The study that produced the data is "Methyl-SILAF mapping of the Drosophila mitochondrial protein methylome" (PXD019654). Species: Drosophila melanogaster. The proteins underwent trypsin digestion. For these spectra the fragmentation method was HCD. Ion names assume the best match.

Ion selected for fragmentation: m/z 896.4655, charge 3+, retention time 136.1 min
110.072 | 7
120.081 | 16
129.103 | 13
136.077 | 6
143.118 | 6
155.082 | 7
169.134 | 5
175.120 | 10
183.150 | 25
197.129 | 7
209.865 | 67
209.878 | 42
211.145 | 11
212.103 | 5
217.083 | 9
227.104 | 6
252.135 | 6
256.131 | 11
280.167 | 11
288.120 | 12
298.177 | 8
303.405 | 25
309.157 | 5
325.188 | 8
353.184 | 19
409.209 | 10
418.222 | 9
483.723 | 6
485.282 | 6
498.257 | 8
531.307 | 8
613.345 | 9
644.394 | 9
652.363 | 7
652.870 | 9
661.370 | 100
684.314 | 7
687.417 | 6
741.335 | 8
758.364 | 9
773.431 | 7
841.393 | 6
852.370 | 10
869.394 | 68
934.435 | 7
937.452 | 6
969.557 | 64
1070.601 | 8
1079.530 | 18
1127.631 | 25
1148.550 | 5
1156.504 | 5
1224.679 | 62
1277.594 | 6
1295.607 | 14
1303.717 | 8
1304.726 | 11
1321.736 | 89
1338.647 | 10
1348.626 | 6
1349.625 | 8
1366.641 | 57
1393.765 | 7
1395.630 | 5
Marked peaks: y1 +R (175.12), y3 +GW (418.22), y4 +L (531.31), y5 +I (644.39), y6 +E (773.43), y8 +PV (969.56), y8 2+ (485.28), y9 +T (1070.60), y10 +G (1127.63), y11 +P (1224.68), y12 +P (1321.74), y12 2+ (661.37), b6 (684.31), b7 +G (741.34), b8 +Q (869.39), b9 2+ +P (483.72), b10 +L (1079.53), b12 +SE (1295.61), b13 +A (1366.64), y12-H2O (1303.72), y12-H2O 2+ (652.36), b8-NH3 (852.37), b11-H2O (1148.55), b12-H2O (1277.59), b13-H2O (1348.63), b13-NH3 (1349.63), a2 (143.12), a8 (841.39), a13 (1338.65), internal-PG (155.08), internal-PV-CO (169.13), internal-PL-CO (183.15), internal-PV (197.13), internal-PL (211.15), internal-SE (217.08), internal-PPG (252.14), internal-PGT (256.13), internal-PLS-H2O (280.17), internal-SEA (288.12), internal-PLS (298.18), internal-PPGT (353.18), internal-PLSEA (498.26), imm H (110.07), imm F (120.08), y12-H2O 2+ 13C (652.87), y12-H2O 13C (1304.73)
Proposed peptide: GLFDHNGQPLSEAPPGTPVEILGWR 99%
Theoretical neutral mass: 2686.3503 Da; Mass error: +9.0 ppm; Share of listed intensity explained: 78%; Bonds covered: 16 of 24; Source protein: FI21480p1 (mIF2, Q9VAV2); Residues: 380-404; Observed mass: 2686.375 Da; Residues the ladder does not order: G1-N6, S11-E12, P18-V19, G23-W24